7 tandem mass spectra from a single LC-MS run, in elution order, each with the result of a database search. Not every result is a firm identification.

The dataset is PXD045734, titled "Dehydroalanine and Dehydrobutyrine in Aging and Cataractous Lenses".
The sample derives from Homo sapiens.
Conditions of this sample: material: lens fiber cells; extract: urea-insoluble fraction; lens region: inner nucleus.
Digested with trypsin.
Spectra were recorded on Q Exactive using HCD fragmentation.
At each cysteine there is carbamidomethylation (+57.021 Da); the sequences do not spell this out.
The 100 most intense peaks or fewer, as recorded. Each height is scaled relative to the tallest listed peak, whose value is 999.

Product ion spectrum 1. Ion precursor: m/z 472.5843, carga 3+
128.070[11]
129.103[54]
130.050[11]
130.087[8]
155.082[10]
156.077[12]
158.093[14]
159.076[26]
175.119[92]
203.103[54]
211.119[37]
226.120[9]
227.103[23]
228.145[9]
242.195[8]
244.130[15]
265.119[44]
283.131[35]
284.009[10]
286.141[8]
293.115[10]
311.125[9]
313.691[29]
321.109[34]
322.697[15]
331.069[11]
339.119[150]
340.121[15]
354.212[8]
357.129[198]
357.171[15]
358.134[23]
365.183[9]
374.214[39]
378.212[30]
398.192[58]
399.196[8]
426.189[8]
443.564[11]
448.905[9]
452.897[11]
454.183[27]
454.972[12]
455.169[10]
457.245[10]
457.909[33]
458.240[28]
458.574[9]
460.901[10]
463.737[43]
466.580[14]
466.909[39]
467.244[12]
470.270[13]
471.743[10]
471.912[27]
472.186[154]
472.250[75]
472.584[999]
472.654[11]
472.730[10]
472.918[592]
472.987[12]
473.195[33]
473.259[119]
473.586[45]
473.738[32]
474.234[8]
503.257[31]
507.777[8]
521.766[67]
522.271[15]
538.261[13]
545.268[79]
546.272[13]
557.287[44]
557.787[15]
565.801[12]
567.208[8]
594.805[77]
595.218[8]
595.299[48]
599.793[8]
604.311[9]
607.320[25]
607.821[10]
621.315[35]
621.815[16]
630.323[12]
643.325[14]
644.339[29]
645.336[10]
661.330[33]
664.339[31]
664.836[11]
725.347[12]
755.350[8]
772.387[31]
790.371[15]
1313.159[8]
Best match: ARLERQ(deam)GTEAQR
Confidence in the match: 99%
Other candidates: none
Molecular formula: C56H98N22O21
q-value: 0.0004
Neutral mass: 1414.731 Da
Ion assignments: 175.12: y1; 374.21: y3; 503.26: y4; 604.31: y5; 661.33: y6; 790.37: y7; 538.26: y9 2+; 594.81: y10 2+; 448.91: y11 3+; 228.15: b2; 470.27: b4; 313.69: b5 2+; 378.21: b6 2+; 457.25: b8 2+; 521.77: b9 2+; 557.29: b10 2+; 621.32: b11 2+; 158.09: y1-NH3; 664.34: y11-NH3 2+; 211.12: b2-NH3; 466.58: precursor-H2O 3+; 466.91: precursor-NH3 3+; 472.58: precursor 3+; 467.24: precursor-NH3 3+ isotope; 472.92: precursor 3+ isotope; 522.27: b9 2+ isotope; 557.79: b10 2+ isotope; 621.82: b11 2+ isotope; 664.84: y11-NH3 2+ isotope

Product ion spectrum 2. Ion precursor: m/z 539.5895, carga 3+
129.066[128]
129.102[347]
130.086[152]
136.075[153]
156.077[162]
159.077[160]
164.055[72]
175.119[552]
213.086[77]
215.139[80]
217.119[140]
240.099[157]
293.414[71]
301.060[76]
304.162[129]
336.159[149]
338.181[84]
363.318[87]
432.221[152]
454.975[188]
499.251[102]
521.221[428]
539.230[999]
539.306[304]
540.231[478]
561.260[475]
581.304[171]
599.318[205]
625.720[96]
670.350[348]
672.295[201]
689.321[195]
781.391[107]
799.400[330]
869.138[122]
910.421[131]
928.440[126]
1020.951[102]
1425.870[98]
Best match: EIRAEAEQ(deam)QQ(deam)QER
Confidence in the match: 90%
Other candidates: EIRAEAEQ(deam)QQQ(deam)ER - 5%
Same sequence; the site is what is uncertain.
Molecular formula: C64H105N21O28
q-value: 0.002
Neutral mass: 1615.747 Da
Ion assignments (best match): 175.12: y1; 304.16: y2; 432.22: y3; 561.26: y4; 689.32: y5; 599.32: b5; 670.35: b6; 799.40: b7; 928.44: b8; 672.30: y5-NH3; 336.16: y5-H2O 2+; 581.30: b5-H2O; 781.39: b7-H2O; 910.42: b8-H2O; 215.14: a2

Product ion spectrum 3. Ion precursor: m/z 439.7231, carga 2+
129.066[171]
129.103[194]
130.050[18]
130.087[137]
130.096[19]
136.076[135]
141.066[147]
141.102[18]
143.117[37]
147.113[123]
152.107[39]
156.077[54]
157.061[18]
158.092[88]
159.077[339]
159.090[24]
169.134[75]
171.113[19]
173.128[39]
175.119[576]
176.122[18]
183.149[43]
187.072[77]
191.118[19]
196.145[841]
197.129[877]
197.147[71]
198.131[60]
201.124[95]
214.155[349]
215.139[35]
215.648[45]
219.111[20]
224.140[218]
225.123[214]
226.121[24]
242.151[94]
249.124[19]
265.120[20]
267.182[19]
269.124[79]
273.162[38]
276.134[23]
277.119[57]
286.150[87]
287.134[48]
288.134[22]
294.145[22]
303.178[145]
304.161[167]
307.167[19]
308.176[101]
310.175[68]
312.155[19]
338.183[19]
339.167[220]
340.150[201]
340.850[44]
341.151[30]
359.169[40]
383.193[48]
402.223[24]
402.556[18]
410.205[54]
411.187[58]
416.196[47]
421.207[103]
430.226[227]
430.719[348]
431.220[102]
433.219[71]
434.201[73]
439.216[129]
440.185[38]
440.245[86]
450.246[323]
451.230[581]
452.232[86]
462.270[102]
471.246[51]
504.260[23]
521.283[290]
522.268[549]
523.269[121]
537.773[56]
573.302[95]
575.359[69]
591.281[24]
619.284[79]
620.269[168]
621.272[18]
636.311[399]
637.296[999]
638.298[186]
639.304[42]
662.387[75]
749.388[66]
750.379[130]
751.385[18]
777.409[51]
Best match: QLDAFQ(deam)R
Confidence in the match: 98%
Other candidates: none
Molecular formula: C38H59N11O13
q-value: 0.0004
Neutral mass: 877.432 Da
Ion assignments: 175.12: y1; 304.16: y2; 451.23: y3; 522.27: y4; 637.30: y5; 750.38: y6; 242.15: b2; 158.09: y1-NH3; 286.15: y2-H2O; 287.13: y2-NH3; 433.22: y3-H2O; 434.20: y3-NH3; 504.26: y4-H2O; 619.28: y5-H2O; 620.27: y5-NH3; 224.14: b2-H2O; 225.12: b2-NH3; 339.17: b3-H2O; 340.15: b3-NH3; 410.21: b4-H2O; 411.19: b4-NH3; 214.16: a2; 430.72: precursor-H2O 2+; 159.08: int(DA-CO); 187.07: int(DA); 191.12: int(AF-CO); 219.11: int(AF); 249.12: int(FQ(deam)-CO); 277.12: int(FQ(deam)); 176.12: y1 isotope; 341.15: b3-NH3 isotope; 431.22: precursor-H2O 2+ isotope; 452.23: y3 isotope; 523.27: y4 isotope; 621.27: y5-NH3 isotope; 638.30: y5 isotope; 639.30: y5 2nd isotope; 751.39: y6 isotope

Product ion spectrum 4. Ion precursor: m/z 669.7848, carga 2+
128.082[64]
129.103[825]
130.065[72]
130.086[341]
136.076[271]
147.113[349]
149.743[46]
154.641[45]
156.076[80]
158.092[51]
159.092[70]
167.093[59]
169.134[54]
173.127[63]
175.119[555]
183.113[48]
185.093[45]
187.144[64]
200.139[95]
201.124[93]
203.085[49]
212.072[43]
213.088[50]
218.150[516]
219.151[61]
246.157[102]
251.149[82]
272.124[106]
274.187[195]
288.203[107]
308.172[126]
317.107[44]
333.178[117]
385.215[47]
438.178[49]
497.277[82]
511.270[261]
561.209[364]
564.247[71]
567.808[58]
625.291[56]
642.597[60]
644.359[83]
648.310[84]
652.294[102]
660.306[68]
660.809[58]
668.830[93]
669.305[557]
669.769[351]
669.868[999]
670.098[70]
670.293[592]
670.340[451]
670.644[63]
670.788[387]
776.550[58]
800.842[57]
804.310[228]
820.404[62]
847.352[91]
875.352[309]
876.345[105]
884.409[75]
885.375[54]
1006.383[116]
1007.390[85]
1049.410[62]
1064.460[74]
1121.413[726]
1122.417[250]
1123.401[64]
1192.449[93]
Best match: RCQ(deam)DWGAMDAK
Confidence in the match: 90%
Other candidates: none
Molecular formula: C54H83N17O19S2
Neutral mass: 1337.555 Da
Ion assignments: 147.11: y1; 218.15: y2; 333.18: y3; 561.21: b4; 804.31: b6; 875.35: b7; 438.18: b7 2+; 1006.38: b8; 1121.41: b9; 1192.45: b10; 129.10: y1-H2O; 130.09: y1-NH3; 200.14: y2-H2O; 201.12: y2-NH3; 847.35: a7; 203.09: int(AM); 159.09: W immonium; 219.15: y2 isotope; 1007.39: b8 isotope; 1122.42: b9 isotope

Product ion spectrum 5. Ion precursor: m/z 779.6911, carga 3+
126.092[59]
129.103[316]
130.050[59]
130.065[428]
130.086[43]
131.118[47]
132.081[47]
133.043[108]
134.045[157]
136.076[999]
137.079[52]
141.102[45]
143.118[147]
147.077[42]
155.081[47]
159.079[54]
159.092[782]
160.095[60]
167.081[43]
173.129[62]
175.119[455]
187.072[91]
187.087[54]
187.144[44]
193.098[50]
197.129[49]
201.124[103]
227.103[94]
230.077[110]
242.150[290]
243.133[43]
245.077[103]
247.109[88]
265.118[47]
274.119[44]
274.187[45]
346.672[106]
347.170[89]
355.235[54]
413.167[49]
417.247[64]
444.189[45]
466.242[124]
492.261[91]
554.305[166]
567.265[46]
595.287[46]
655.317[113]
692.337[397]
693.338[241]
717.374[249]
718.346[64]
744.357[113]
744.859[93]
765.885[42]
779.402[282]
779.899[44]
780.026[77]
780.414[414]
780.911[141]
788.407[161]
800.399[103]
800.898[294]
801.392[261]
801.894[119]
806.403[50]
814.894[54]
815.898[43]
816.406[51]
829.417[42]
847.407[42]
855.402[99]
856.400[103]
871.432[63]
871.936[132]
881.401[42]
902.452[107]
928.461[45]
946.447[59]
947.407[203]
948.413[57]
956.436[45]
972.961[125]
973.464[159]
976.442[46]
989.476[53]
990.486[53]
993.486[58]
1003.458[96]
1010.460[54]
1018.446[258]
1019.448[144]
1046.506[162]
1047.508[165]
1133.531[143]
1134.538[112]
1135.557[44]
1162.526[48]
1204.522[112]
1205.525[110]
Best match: (carb)-GEYPRWDAWSGSNAYHIER
Confidence in the match: 75%
Other candidates: another sequence or form - 25%
Neutral mass: 2336.051 Da
Ion assignments: 175.12: y1; 417.25: y3; 554.31: y4; 717.37: y5; 788.41: y6; 902.45: y7; 989.48: y8; 1046.51: y9; 1133.53: y10; 567.27: y10 2+; 972.96: y16 2+; 230.08: b2; 947.41: b7; 1018.45: b8; 1204.52: b9; 136.08: Y immonium; 159.09: W immonium; 137.08: Y immonium isotope; 160.10: W immonium isotope; 948.41: b7 isotope; 973.46: y16 2+ isotope; 990.49: y8 isotope; 1019.45: b8 isotope; 1047.51: y9 isotope; 1134.54: y10 isotope; 1205.53: b9 isotope

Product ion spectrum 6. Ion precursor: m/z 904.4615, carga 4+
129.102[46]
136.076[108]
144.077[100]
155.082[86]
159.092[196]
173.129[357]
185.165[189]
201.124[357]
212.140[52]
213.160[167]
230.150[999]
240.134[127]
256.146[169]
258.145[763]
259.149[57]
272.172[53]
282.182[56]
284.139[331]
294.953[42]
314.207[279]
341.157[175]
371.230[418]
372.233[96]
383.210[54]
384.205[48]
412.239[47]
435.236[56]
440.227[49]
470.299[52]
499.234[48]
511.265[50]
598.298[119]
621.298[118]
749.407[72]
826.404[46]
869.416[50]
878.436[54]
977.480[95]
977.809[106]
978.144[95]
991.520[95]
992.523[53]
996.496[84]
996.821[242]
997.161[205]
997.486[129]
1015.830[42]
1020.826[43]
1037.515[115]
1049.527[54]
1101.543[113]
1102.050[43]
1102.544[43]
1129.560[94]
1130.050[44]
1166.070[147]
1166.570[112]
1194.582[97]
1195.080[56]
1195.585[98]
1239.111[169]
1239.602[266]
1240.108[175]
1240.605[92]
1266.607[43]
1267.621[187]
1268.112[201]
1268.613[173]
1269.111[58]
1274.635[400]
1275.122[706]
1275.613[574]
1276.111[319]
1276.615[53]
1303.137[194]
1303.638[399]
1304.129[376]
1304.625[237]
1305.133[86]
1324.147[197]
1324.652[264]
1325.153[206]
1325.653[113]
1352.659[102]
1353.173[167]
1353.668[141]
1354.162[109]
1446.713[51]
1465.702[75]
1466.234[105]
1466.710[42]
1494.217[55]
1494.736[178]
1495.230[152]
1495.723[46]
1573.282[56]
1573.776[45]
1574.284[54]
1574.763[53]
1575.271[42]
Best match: unassigned
Neutral mass: 3613.817 Da

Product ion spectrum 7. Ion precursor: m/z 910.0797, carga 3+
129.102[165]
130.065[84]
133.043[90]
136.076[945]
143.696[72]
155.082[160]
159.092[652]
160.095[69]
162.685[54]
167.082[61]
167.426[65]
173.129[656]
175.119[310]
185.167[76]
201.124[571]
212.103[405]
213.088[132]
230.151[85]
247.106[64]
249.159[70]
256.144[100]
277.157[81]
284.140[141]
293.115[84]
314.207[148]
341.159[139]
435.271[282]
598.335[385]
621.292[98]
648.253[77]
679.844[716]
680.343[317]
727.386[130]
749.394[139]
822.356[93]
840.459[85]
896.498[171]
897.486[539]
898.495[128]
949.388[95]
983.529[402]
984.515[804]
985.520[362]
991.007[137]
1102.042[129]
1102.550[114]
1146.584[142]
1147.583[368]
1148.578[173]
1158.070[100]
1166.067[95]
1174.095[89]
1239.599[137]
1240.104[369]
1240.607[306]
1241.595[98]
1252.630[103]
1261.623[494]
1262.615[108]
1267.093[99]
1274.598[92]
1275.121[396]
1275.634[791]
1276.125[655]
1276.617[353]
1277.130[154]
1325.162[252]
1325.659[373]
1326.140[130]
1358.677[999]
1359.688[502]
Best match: VDSGCWMLYEQPNYSGLQ(deam)YFLR as its M+1 isotope
Confidence in the match: 65%
Other candidates: VDSGCWMLYEQ(deam)PNYSGLQ(deam)YFLR - 25%; another sequence or form - 10%
Either deamidation, or the instrument picked a heavier isotope.
Neutral mass: 2727.217 Da (M+1 peak)
Ion assignments (best match): 175.12: y1; 435.27: y3; 598.34: y4; 727.39: y5; 840.46: y6; 897.49: y7; 984.52: y8; 1147.58: y9; 1261.62: y10; 1358.68: y11; 679.84: y11 2+; 949.39: b8; 212.10: int(PN); 249.16: int(LY-CO); 277.16: int(LY); 293.12: int(YE); 133.04: C(cam) immonium; 136.08: Y immonium; 159.09: W immonium; 160.10: W immonium isotope; 680.34: y11 2+ isotope; 898.50: y7 isotope; 985.52: y8 isotope; 1148.58: y9 isotope; 1262.62: y10 isotope; 1359.69: y11 isotope